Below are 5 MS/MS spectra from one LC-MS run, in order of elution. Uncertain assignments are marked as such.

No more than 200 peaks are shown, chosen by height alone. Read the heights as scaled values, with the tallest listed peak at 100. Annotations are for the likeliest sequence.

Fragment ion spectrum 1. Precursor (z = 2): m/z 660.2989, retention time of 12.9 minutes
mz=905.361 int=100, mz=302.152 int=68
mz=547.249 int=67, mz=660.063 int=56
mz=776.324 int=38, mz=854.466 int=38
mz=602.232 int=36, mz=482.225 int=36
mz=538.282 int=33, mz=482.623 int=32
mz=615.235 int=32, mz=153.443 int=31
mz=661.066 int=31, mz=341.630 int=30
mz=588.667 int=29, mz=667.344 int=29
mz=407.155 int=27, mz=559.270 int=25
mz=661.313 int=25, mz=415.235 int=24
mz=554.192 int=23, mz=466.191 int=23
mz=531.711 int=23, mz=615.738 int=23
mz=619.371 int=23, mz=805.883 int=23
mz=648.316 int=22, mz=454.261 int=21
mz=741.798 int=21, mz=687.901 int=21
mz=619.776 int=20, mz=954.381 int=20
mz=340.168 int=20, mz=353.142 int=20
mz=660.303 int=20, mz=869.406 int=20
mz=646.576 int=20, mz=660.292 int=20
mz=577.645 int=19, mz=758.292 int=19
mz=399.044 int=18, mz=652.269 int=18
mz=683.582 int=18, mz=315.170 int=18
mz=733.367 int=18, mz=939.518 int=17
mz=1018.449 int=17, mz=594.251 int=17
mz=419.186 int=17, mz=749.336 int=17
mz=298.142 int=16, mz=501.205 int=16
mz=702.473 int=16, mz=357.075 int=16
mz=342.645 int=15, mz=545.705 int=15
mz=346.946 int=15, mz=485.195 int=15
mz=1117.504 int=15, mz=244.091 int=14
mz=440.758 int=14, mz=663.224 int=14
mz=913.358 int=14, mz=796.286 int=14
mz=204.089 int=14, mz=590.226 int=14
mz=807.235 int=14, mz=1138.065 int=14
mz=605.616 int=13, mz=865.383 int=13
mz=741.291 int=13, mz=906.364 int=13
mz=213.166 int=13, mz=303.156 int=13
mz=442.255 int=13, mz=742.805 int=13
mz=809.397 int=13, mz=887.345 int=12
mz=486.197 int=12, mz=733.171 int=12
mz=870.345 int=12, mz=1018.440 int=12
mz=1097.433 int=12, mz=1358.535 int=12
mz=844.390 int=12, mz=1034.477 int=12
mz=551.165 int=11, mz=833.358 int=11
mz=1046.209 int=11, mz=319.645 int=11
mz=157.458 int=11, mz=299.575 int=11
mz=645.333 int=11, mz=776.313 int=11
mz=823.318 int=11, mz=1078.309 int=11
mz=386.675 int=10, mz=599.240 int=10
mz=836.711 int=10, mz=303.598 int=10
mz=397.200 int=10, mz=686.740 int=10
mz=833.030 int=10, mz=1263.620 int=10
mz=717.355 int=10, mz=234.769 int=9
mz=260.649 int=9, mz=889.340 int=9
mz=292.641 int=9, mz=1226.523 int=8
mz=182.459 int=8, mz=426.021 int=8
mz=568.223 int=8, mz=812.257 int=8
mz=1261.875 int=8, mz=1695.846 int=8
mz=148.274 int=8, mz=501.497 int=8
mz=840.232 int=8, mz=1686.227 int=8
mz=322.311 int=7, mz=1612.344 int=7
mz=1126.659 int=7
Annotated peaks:
419.19	y3 +DER
547.25	y5 +AG
776.31	y7 +ND
905.36	y8 +E
1018.44	y9 +I
1117.50	y10 +V
302.15	b3 +AMV
415.24	b4 +I
844.39	b8
758.29	y7-H2O
887.35	y8-H2O
501.21	y9-NH3++
660.29	p++
244.09	internal-DAG
303.16	b3 M+1
906.36	y8 M+1
ID: AMVIENDAGDER (high)
Molecular formula: C52H86N16O22S
Intensity explained: 19%

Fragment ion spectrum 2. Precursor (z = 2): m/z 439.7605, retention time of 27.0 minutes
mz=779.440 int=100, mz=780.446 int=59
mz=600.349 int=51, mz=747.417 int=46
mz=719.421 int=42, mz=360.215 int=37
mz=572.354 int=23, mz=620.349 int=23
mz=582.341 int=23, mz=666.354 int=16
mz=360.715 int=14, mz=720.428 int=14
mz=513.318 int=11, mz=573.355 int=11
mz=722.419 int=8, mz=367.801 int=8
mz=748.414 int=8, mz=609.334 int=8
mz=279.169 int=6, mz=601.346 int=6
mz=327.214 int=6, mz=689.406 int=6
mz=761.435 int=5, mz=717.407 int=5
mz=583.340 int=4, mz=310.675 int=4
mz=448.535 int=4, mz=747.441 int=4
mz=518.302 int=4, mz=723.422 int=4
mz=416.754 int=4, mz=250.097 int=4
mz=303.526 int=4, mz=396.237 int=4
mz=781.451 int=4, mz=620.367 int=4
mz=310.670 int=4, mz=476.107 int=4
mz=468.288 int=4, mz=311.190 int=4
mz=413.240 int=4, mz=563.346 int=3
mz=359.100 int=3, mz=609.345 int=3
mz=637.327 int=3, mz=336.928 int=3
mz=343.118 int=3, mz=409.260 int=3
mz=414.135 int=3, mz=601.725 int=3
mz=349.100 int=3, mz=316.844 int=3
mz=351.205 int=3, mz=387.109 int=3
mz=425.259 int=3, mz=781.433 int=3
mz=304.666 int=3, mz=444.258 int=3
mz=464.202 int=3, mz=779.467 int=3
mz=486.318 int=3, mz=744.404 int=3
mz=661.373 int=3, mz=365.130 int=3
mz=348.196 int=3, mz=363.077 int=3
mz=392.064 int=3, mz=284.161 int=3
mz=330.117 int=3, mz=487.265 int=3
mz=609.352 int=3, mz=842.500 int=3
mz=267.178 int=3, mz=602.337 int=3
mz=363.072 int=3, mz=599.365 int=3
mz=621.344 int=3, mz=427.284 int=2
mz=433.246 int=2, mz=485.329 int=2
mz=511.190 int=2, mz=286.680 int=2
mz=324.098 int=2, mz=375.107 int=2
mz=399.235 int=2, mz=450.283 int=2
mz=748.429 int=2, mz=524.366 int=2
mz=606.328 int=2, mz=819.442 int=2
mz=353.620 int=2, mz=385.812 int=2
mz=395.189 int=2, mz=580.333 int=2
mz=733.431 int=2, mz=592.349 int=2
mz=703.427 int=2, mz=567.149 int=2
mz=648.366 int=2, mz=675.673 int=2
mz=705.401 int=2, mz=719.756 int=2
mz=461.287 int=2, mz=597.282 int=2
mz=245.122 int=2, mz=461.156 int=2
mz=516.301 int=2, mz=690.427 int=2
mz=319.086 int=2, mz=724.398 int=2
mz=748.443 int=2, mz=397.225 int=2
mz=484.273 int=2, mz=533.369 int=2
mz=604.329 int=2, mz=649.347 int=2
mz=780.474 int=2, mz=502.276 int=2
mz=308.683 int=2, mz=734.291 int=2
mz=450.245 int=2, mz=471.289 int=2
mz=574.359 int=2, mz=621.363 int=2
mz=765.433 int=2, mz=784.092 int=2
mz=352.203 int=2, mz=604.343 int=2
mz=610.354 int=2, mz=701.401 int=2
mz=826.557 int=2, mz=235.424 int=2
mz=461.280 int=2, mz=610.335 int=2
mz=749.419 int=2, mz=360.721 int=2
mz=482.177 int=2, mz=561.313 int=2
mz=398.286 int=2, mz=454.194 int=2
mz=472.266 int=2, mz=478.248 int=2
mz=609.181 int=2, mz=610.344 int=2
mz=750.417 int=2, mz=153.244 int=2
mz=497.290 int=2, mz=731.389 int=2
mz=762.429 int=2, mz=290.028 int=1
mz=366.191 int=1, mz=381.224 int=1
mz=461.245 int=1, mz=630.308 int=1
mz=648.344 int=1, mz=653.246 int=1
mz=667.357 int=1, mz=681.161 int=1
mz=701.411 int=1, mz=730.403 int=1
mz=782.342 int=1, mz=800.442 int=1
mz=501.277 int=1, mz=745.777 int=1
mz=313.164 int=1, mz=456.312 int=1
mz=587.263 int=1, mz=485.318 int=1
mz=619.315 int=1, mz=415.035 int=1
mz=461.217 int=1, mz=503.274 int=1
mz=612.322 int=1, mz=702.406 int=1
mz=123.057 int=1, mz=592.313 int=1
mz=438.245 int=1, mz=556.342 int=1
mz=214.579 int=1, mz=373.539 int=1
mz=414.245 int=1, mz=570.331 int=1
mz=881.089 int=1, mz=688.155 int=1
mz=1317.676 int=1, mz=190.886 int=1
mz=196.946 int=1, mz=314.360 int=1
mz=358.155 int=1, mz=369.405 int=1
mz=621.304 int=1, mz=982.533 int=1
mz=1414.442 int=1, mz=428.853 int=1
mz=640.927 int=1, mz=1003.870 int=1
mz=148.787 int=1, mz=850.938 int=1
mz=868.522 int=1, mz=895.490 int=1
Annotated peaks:
279.17	y2 +FL
609.33	y5 +RSS
722.42	y6 +I
779.44	y7 +G
513.32	b5
600.35	b6 +S
747.42	b7 +F
348.20	y3-H2O
592.31	y5-NH3
705.40	y6-NH3
761.44	y7-H2O
762.43	y7-NH3
381.22	y7-H2O++
409.26	b4-NH3
582.34	b6-H2O
485.32	a5
572.35	a6
719.42	a7
327.21	internal-GIR
414.25	internal-GIRS
444.26	internal-IRSS
573.36	a6 M+1
574.36	a6 M+2
583.34	b6-H2O M+1
610.34	y5 M+1
720.43	a7 M+1
723.42	y6 M+1
748.41	b7 M+1
749.42	b7 M+2
750.42	b7 M+3
780.45	y7 M+1
781.45	y7 M+2
ID: VGIRSSFL (very high)
Molecular formula: C40H67N11O11
Intensity explained: 50%

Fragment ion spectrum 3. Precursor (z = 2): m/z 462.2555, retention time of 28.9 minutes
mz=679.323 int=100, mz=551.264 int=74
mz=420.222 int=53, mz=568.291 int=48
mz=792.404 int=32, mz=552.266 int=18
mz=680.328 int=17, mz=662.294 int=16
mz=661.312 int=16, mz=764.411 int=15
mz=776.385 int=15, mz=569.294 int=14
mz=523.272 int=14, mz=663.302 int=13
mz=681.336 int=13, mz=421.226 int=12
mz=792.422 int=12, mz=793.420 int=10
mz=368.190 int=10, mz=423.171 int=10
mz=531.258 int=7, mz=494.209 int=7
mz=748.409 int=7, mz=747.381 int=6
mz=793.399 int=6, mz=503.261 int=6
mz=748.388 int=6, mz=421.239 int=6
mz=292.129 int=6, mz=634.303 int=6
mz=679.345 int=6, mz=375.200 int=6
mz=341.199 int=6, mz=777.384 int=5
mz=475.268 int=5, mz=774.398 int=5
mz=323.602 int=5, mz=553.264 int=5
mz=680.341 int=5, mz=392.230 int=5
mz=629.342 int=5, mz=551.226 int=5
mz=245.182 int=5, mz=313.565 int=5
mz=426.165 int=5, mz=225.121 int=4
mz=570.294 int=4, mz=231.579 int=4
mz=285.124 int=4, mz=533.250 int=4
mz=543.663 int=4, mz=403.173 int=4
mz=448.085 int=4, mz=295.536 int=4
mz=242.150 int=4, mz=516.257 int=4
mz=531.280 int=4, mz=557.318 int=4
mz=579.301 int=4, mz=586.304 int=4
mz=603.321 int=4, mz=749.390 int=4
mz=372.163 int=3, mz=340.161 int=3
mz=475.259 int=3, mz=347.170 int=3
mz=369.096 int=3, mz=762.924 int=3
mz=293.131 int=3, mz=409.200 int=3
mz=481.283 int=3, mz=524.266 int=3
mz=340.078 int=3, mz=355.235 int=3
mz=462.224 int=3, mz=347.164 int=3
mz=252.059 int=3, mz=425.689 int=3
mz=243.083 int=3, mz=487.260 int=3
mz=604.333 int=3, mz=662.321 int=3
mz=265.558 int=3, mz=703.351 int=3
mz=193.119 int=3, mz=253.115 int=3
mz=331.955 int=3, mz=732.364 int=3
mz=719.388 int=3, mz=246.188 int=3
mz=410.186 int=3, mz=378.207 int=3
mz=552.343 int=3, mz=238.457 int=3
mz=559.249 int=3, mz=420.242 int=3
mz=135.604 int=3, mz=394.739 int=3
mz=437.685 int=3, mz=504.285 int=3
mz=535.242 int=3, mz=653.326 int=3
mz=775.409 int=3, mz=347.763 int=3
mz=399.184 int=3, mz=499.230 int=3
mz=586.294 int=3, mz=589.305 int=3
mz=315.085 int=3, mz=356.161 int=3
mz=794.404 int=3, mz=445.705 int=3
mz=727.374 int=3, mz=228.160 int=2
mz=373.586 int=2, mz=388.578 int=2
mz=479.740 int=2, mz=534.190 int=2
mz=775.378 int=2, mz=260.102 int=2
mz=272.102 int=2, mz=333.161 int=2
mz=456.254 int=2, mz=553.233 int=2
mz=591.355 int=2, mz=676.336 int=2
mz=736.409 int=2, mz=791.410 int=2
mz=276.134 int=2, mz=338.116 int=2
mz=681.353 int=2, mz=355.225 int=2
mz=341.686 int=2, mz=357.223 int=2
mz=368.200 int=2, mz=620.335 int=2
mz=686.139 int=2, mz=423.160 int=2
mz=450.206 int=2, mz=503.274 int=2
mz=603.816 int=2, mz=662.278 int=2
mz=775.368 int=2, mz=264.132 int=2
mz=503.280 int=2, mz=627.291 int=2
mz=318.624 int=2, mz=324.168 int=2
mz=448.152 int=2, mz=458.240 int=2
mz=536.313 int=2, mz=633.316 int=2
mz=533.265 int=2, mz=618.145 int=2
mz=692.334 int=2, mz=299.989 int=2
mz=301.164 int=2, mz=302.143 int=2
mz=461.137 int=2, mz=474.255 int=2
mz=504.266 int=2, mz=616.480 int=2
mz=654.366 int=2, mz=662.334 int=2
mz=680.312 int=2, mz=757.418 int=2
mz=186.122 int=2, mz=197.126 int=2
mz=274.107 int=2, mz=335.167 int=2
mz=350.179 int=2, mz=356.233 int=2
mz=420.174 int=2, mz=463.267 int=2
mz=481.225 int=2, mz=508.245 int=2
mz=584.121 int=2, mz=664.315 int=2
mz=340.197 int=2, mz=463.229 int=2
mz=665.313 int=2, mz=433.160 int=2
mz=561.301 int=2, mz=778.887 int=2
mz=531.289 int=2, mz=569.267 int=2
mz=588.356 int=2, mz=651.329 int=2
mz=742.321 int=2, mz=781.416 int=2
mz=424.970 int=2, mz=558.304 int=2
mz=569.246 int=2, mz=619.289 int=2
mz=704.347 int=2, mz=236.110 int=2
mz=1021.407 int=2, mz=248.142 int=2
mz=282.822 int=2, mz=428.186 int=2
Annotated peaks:
245.18	y2 +LL
504.29	y4 +MQ
186.12	b2 +KG
420.22	b4 +AY
551.26	b5 +M
276.13	b5++
679.32	b6 +Q
340.16	b6++
792.40	b7 +L
355.24	y3-H2O
487.26	y4-NH3
533.25	b5-H2O
661.31	b6-H2O
662.29	b6-NH3
774.40	b7-H2O
775.38	b7-NH3
392.23	a4
651.33	a6
764.41	a7
242.15	internal-QL
292.13	internal-GAY
423.17	internal-YMQ
421.23	b4 M+1
552.27	b5 M+1
662.32	b6-H2O M+1
663.30	b6-NH3 M+1
680.33	b6 M+1
681.34	b6 M+2
ID: KGAYMQLL (moderate)

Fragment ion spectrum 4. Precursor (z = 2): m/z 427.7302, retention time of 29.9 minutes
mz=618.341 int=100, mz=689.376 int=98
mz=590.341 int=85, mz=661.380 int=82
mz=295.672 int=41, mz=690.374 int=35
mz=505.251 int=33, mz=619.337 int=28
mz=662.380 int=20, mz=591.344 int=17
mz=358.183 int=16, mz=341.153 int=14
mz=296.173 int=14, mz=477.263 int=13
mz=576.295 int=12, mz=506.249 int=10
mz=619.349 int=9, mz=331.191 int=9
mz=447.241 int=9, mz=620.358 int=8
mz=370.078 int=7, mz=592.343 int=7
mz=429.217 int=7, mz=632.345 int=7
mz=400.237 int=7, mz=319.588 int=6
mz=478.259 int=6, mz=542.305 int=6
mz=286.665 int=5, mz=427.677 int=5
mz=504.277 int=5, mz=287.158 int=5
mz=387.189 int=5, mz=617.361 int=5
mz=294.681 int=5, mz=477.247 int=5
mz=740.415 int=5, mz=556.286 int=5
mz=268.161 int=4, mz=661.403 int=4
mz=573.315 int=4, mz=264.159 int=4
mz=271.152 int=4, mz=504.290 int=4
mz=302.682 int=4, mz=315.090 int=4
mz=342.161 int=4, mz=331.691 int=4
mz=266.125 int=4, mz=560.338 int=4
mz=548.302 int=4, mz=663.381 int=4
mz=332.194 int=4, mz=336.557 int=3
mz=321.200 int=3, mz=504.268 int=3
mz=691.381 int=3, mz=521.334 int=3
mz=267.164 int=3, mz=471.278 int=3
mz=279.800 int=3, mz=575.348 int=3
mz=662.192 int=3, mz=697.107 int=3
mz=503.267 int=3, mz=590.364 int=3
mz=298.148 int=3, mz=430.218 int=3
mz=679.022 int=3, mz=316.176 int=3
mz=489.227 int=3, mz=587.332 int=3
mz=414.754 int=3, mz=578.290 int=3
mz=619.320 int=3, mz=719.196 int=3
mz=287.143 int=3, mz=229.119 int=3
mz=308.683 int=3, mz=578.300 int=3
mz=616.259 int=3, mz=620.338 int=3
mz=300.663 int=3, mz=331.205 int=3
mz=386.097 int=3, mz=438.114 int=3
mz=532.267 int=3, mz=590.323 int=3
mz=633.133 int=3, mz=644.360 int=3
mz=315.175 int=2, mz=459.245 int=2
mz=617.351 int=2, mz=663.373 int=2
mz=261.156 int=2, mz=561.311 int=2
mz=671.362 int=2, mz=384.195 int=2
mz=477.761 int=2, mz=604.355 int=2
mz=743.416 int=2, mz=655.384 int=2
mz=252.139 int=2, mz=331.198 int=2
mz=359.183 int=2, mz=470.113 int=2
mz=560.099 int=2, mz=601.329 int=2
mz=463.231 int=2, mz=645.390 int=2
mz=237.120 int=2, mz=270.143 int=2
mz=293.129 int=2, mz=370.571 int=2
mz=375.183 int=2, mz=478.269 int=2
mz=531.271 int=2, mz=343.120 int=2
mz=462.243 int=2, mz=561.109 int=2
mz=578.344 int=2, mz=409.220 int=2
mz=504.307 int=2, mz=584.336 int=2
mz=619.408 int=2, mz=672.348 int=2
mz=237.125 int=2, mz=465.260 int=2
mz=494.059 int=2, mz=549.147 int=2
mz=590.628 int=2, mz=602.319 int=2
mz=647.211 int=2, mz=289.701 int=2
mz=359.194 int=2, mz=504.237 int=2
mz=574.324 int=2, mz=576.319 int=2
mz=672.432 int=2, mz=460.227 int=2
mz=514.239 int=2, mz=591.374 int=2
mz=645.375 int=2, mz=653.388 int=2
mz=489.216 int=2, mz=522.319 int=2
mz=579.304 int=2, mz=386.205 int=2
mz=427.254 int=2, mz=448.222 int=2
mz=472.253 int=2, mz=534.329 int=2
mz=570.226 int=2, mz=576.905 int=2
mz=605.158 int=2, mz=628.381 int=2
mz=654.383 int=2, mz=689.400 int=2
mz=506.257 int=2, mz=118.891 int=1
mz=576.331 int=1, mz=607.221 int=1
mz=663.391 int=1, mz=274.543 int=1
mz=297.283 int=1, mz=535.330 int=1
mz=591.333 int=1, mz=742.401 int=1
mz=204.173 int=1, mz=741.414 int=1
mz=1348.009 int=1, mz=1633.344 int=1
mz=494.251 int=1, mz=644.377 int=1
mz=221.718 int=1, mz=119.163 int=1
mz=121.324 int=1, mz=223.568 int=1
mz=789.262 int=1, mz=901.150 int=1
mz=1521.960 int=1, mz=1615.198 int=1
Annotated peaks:
237.12	y2 +AF
653.39	y5 +RFL
740.42	y6 +S
358.18	b4
505.25	b5 +F
618.34	b6 +L
689.38	b7 +A
341.15	b4-NH3
300.66	b6-H2O++
671.36	b7-H2O
672.35	b7-NH3
590.34	a6
661.38	a7
504.29	internal-SRFL
359.18	b4 M+1
506.25	b5 M+1
506.26	b5 M+1
619.35	b6 M+1
662.38	a7 M+1
663.38	a7 M+2
690.37	b7 M+1
691.38	b7 M+2
741.41	y6 M+1
ID: GGSRFLAF (moderate)

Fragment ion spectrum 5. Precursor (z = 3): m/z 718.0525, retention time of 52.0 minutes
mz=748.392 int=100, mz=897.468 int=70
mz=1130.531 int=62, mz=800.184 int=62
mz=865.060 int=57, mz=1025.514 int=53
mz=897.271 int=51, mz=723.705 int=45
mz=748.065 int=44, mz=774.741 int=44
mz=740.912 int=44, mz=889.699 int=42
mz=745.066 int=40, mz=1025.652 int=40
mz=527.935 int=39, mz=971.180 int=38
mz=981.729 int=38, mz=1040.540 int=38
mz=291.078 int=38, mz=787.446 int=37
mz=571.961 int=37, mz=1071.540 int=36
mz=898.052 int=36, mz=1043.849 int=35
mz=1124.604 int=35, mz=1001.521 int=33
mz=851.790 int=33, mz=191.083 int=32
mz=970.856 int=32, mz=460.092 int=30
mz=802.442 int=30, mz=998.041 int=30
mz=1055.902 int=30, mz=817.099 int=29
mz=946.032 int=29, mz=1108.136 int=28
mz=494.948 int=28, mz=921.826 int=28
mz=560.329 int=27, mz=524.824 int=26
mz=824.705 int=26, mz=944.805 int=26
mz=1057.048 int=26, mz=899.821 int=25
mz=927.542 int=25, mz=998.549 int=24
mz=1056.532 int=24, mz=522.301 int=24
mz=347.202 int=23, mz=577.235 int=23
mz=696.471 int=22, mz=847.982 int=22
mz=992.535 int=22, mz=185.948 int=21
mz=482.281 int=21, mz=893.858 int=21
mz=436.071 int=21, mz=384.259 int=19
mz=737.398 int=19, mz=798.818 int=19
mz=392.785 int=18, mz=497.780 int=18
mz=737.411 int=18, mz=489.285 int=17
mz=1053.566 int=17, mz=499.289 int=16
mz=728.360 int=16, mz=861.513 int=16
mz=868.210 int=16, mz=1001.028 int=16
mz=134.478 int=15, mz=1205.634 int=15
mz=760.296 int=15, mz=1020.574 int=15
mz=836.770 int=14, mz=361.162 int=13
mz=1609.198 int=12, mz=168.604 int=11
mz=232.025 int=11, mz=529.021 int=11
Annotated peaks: none made
ID: unknown

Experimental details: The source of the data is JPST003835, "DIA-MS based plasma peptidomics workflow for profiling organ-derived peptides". The biological material was derived from Mus musculus. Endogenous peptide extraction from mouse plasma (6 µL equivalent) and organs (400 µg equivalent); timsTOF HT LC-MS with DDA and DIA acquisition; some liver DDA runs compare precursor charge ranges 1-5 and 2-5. Sample conditions: material: plasma; extract: endogenous peptide extract. Take into account that no protease digestion was applied to these peptides. The instrument was timsTOF HT.